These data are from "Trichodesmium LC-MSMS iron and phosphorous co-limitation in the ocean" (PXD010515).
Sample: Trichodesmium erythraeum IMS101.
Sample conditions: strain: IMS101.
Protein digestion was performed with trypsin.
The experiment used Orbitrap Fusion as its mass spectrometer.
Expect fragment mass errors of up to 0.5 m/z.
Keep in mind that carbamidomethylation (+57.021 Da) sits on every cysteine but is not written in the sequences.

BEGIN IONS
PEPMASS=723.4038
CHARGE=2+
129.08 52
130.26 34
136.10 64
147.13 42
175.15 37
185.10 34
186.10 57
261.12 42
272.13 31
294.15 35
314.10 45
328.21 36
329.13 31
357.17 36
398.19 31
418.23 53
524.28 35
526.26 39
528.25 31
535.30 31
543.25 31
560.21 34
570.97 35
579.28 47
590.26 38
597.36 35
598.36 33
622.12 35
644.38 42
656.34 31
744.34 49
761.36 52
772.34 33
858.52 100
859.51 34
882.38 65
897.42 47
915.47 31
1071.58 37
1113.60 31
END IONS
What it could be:
#1 YPNNVTIIIEAAK, probability 0.99
Modified residues: none
Chemical formula: C66H108N16O20
Calculated monoisotopic mass: 1444.7926 Da
Precursor mass error: +0.3 ppm
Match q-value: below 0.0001
Species: Trichodesmium erythraeum
Annotated peaks: 858.52 (y8), 418.23 (y4), 129.08 (y1-18), 261.12 (b2), 147.13 (y1), 644.38 (y6), 1071.58 (y10), 357.17 (b3-18), 859.51 (y8 13C), 915.47 (b8)